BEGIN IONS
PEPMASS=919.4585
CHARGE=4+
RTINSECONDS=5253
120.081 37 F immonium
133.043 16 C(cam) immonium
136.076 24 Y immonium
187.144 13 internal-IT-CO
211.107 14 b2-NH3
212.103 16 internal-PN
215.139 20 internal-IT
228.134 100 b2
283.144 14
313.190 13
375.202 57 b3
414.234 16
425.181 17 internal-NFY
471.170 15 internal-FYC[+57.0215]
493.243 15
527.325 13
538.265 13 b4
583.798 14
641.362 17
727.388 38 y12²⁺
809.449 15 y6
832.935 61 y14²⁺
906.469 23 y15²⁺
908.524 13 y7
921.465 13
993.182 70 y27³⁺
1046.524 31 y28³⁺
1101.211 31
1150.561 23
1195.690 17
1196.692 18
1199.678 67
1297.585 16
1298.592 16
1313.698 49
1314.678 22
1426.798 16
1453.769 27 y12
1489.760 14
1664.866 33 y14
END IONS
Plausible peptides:
1. INFYC[+57.0215]PGSALGRNEGNIFPNPEATFVKEITYR	high
Mods: carbamidomethylation on C5 | Elemental formula: C166H248N44O49S | Calculated monoisotopic mass: 3673.7988 Da | Mass error: +1.7 ppm | Explained intensity: 62% | Source protein: FACT complex subunit SPT16 (SUPT16H, Q9Y5B9) | Position in protein: 570-601 | Measured neutral mass: 3673.805 Da | Order taken from the database: I1-N2, P6-I17, P19-N20, P21-F25, K27-R32

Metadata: The origin of the sample is Homo sapiens. Conditions of this sample: extract: whole proteome; method: triplex SILAC (light/medium/heavy), basic reversed-phase fractionation, Q Exactive; silac mix: light DMSO, medium lenalidomide 1 uM, heavy lenalidomide 10 uM; fraction: 01. Enzyme: trypsin. Fragmentation mode: HCD.